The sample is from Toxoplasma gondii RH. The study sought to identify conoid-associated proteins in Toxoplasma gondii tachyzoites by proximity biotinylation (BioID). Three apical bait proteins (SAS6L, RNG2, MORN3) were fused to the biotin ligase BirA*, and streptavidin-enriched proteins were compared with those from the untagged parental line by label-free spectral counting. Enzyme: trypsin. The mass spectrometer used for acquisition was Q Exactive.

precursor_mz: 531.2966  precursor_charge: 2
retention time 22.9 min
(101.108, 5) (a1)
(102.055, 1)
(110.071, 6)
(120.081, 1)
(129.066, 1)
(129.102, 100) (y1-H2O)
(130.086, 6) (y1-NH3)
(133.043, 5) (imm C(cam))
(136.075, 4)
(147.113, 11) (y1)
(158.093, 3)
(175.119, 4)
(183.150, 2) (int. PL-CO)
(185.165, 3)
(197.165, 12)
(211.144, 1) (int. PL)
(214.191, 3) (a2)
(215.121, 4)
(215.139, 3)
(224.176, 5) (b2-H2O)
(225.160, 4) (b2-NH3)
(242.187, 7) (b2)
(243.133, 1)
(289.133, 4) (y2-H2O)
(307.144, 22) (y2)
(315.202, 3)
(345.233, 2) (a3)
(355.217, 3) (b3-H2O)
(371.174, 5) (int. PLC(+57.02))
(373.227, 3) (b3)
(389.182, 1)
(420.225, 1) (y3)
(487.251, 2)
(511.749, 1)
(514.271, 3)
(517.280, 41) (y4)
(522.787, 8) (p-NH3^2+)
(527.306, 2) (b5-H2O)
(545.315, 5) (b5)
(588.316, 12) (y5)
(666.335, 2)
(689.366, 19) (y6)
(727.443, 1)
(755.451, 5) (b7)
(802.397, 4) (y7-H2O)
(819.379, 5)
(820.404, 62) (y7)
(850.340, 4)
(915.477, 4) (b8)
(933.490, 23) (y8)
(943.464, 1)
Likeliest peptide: KIMTAPLC(+57.02)K
ID confidence: very high
Calculated monoisotopic mass: 1060.5773 Da
Protein match: 60S ribosomal protein L26, putative (BN1205_003390, B6KH63)
Measured neutral mass: 1060.579 Da
Order not shown by the fragments: none